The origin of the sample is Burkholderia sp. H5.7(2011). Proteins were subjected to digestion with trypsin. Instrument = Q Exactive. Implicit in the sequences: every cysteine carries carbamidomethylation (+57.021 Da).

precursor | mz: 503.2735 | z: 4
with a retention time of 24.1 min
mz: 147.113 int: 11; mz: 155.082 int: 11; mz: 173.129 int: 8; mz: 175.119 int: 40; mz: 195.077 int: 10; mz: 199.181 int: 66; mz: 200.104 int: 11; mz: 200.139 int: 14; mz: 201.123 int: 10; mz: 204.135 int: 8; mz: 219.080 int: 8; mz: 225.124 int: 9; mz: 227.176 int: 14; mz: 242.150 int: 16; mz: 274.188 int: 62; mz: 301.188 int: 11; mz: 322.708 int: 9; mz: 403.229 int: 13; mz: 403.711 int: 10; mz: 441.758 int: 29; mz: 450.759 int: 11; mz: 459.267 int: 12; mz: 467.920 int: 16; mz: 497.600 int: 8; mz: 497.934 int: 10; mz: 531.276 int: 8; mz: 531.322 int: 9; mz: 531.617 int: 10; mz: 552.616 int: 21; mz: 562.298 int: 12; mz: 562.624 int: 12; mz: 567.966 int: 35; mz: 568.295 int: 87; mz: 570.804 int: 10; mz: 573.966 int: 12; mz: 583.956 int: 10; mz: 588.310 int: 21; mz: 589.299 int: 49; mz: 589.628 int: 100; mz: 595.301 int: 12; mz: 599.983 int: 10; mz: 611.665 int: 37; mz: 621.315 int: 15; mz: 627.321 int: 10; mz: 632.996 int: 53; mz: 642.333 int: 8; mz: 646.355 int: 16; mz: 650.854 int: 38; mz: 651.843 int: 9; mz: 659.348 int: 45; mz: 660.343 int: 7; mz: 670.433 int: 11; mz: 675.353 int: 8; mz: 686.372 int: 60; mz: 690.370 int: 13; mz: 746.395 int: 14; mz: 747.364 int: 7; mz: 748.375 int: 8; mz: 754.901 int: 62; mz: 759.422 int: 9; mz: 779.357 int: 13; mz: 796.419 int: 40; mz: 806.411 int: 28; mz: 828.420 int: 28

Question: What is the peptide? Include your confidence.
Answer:
- ILQM[+15.9949]HANQREEIKEVR (0.99)

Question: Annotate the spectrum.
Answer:
175.12: y1
199.18: a2
227.18: b2
274.19: y2
322.71: y5²⁺
403.23: y3
531.32: y4
552.62: y13³⁺
595.30: y14³⁺
621.32: b5-H2O
633.00: y15³⁺
642.33: y10-NH3²⁺
650.85: y10²⁺
686.37: y11²⁺
746.40: y12-NH3²⁺
754.90: y12²⁺
796.42: y13-CH4SO²⁺
828.42: y13²⁺

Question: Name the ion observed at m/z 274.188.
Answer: mz=274.188; ion=y2; description=the last 2 residues (VR), charge 1+

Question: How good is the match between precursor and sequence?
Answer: Calculated m/z: 503.2692; error: +8.6 ppm.